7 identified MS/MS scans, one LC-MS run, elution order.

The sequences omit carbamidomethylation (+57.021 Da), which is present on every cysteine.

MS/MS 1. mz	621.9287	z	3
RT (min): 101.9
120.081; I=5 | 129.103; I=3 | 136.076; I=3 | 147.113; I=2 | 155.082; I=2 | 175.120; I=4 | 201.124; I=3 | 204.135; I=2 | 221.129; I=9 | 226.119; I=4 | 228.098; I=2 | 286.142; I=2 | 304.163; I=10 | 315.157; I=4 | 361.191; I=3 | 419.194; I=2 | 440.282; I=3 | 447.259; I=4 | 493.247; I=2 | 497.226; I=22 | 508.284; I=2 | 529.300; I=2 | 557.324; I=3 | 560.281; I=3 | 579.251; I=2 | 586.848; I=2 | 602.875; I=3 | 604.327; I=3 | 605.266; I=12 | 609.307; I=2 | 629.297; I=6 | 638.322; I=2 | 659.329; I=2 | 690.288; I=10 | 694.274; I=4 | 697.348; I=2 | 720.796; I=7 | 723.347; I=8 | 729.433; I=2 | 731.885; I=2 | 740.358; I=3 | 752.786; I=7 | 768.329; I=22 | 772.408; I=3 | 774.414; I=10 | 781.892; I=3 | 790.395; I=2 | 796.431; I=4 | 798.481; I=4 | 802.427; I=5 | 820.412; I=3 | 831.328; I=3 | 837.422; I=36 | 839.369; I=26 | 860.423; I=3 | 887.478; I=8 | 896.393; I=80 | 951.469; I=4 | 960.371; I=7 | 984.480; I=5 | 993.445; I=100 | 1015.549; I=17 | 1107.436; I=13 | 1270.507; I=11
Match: STGISM(+15.99)YFEHDMEDGK selected as M+1
Confidence: probable, 90%
Protein's organism: Toxoplasma gondii
Fragment matches: 120.081: F immonium | 129.103: y1-H2O | 136.076: Y immonium | 147.113: y1 | 204.135: y2 | 228.098: b3-H2O | 579.251: y5 | 694.274: y6 | 720.796: y12-CH4SO 2+ | 752.786: y12 2+ | 831.328: y7 | 960.371: y8 | 1107.436: y9 | 1270.507: y10

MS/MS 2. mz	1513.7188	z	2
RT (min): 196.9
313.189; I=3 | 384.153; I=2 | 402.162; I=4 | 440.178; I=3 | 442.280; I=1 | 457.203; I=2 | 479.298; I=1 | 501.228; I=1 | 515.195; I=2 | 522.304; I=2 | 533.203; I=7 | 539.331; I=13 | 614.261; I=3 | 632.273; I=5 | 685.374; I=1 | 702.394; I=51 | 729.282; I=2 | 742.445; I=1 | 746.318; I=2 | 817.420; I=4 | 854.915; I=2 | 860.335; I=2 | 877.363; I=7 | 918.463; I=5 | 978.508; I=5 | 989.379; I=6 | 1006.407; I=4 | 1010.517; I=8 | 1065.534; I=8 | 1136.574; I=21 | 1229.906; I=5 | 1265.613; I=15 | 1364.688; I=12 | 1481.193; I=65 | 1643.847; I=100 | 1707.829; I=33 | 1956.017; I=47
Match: SGDAAMVNMEPSKPM(+15.99)VVEAFTDYPPLGR selected as M+1
Confidence: secure, 98%
Protein's organism: Toxoplasma gondii
Fragment matches: 313.189: int PSK | 384.153: b5-H2O | 402.162: b5 | 442.280: y4 | 515.195: b6-H2O | 522.304: y5-NH3 | 533.203: b6 | 539.331: y5 | 614.261: b7-H2O | 632.273: b7 | 685.374: y6-NH3 | 702.394: y6 | 729.282: b8-NH3 | 746.318: b8 | 817.420: y7 | 860.335: b9-NH3 | 877.363: b9 | 918.463: y8 | 989.379: b10-NH3 | 1006.407: b10 | 1010.517: y18 2+ | 1065.534: y9 | 1136.574: y10 | 1265.613: y11 | 1364.688: y12 | 1643.847: y15-CH4SO | 1707.829: y15 | 1956.017: y18-CH4SO

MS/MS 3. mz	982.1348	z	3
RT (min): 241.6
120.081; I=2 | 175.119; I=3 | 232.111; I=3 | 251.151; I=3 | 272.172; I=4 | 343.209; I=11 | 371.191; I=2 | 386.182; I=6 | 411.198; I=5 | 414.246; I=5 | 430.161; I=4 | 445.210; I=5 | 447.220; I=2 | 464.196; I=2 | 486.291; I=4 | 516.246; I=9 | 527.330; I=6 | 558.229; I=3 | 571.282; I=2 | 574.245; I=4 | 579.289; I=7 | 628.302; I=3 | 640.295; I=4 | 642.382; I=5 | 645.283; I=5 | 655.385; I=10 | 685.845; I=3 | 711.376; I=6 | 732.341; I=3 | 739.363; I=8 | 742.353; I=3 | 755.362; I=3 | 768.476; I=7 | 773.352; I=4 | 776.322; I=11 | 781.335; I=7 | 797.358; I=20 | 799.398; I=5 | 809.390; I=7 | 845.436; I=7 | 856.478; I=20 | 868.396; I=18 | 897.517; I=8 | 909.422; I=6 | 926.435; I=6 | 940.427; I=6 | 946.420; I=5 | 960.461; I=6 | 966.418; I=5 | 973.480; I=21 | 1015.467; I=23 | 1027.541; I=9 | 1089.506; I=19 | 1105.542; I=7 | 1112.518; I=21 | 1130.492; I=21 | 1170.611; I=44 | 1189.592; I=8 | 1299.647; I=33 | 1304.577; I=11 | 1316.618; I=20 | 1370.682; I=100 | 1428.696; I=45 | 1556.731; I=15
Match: EMPAFEAPEIADNVEEGSEELQIAAPR selected as M+2
Confidence: probable, 90%
Protein's organism: Toxoplasma gondii
Fragment matches: 120.081: F immonium | 175.119: y1 | 272.172: y2 | 343.209: y3 | 371.191: int ELQ | 414.246: y4 | 445.210: int PAFE | 516.246: int PAFEA | 527.330: y5 | 640.295: int PEIADN | 655.385: y6 | 768.476: y7 | 776.322: b7 | 897.517: y8 | 1170.611: y11 | 1299.647: y12 | 1428.696: y13

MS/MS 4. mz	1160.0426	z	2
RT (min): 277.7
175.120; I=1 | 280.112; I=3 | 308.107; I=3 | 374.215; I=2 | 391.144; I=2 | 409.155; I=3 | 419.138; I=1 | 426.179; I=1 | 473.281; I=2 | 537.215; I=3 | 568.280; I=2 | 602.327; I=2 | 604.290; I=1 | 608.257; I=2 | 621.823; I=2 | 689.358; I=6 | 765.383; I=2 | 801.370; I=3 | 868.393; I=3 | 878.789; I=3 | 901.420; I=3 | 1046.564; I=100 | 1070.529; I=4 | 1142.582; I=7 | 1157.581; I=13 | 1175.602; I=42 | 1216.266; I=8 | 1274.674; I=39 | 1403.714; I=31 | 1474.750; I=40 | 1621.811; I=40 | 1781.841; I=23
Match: CFTQCFAEVEPFLSEVAQR selected as M+1
Confidence: secure, 99%
Protein's organism: Toxoplasma gondii
Fragment matches: 175.120: y1 | 280.112: a2 | 308.107: b2 | 374.215: y3 | 391.144: b3-H2O | 409.155: b3 | 473.281: y4 | 537.215: b4 | 602.327: y5 | 689.358: y6 | 1046.564: y9 | 1070.529: y18-H2O 2+ | 1157.581: y10-H2O | 1175.602: y10 | 1274.674: y11 | 1403.714: y12 | 1474.750: y13 | 1621.811: y14 | 1781.841: y15

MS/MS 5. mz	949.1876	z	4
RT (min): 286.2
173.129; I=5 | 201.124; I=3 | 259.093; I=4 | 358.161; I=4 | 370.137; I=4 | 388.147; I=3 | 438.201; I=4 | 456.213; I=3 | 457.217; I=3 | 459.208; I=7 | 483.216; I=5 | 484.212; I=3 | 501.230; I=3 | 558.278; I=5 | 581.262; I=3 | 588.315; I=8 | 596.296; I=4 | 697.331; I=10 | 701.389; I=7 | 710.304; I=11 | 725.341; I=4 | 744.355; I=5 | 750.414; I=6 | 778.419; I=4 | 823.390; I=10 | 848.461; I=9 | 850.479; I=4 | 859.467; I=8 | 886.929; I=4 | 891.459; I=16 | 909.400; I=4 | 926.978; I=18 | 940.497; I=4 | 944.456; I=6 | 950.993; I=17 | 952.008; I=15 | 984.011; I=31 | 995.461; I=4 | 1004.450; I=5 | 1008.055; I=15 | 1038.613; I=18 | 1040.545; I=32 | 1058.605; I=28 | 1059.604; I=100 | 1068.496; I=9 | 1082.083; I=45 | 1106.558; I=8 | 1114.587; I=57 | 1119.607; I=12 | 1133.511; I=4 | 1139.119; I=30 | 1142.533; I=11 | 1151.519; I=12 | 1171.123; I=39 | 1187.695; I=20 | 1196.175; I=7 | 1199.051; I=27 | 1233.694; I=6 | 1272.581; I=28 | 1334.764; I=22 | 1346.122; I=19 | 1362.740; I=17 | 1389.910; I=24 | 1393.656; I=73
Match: TVEEVVDNESFFNFFTDHEIPSEEKIETMSDK selected as M+1
Confidence: probable, 85%
Fragment matches: 173.129: a2 | 201.124: b2 | 358.161: int VEE | 459.208: b4 | 558.278: b5 | 581.262: y5 | 697.331: y12 2+ | 710.304: y6 | 823.390: y7 | 886.929: y15 2+ | 1068.496: y18 2+ | 1133.511: y19-NH3 2+ | 1199.051: y20 2+ | 1272.581: y21 2+ | 1346.122: y22 2+ | 1393.656: y12

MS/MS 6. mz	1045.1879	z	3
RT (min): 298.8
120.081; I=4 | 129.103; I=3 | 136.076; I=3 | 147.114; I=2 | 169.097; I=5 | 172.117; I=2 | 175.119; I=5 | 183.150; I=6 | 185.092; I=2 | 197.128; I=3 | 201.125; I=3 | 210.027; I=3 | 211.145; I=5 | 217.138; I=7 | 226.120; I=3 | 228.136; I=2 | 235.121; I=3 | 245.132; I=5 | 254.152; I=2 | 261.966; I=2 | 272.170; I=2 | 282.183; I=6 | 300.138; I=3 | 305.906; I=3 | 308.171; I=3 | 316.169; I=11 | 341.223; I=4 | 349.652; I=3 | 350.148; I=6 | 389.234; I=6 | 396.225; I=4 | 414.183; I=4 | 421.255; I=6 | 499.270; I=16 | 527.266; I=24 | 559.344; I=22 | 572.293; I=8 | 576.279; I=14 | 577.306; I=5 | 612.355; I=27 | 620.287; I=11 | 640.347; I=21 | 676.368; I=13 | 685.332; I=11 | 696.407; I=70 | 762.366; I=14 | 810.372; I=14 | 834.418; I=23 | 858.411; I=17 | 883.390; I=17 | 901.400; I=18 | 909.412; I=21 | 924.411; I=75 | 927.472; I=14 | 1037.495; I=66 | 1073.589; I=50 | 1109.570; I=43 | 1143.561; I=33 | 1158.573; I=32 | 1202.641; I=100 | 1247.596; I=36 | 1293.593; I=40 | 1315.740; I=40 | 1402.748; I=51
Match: LPAMGGIPHDTYGM(+15.99)TTASIETYIHGILEK selected as M+1
Confidence: probable, 90%
Fragment matches: 129.103: y1-H2O | 136.076: Y immonium | 147.114: y1 | 183.150: a2 | 211.145: b2 | 228.136: int GGI | 282.183: b3 | 300.138: int PAM | 308.171: int IHG | 350.148: int PHD | 389.234: y3 | 414.183: int PAMGG | 421.255: int IHGI | 499.270: a6 | 527.266: b6 | 559.344: y5 | 612.355: a7 | 640.347: b7 | 696.407: y6 | 909.412: b18 2+ | 1073.589: y9 | 1202.641: y10 | 1315.740: y11 | 1402.748: y12

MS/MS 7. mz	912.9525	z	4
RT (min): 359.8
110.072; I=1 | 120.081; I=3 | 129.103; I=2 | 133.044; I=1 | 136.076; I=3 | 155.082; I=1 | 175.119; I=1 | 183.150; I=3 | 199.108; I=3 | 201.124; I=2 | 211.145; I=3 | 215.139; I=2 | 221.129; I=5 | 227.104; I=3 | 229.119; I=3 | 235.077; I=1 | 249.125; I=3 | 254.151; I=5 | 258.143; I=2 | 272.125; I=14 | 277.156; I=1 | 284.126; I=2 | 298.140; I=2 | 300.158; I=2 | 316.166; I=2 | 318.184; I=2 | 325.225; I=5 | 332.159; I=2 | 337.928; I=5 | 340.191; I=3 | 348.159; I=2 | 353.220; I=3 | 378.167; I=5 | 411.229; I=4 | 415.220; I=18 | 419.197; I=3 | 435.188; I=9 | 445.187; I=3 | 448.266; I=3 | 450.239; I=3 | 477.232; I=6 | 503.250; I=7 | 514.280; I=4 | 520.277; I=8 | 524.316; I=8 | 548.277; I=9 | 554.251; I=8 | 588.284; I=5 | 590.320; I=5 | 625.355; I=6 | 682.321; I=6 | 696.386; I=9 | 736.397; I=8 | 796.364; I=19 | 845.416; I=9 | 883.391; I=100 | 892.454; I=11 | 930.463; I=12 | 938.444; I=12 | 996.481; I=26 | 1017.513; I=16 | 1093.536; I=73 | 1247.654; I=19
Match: TFEVLEPLKDLCNLEHLGLDMSPISNQSEYR selected as M+1
Confidence: probable, 85%
Protein's organism: Toxoplasma gondii
Fragment matches: 110.072: H immonium | 120.081: F immonium | 133.044: C(cam) immonium | 136.076: Y immonium | 175.119: y1 | 183.150: int PL-CO | 199.108: int EP-CO | 201.124: int IS | 211.145: int PL | 221.129: a2 | 227.104: int EP | 229.119: int EV | 249.125: b2 | 340.191: int LEP | 378.167: b3 | 477.232: b4 | 554.251: y4 | 590.320: b5 | 682.321: y5 | 796.364: y6 | 883.391: y7 | 892.454: b15-H2O 2+ | 996.481: y8 | 1017.513: b17-H2O 2+ | 1093.536: y9

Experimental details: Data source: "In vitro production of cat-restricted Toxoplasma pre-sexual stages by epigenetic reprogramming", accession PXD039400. Organisms in this study: Homo sapiens and Toxoplasma gondii RH. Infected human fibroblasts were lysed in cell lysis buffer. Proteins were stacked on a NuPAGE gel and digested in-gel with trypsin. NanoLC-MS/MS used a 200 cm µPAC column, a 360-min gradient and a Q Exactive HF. Sample conditions: strain: RH AP2XII-1 mAID / AP2XI-2 mAID; material: infected human foreskin fibroblast cells; genotype: AP2XII-1 and AP2XI-2 conditional double knockdown (auxin-inducible degron); treatment: indole-3-acetic acid (AP2 depletion); time: 48 h; medium: DMEM with 10% fetal bovine serum. Proteins were subjected to digestion with trypsin. The mass spectrometer used for acquisition was Q Exactive HF.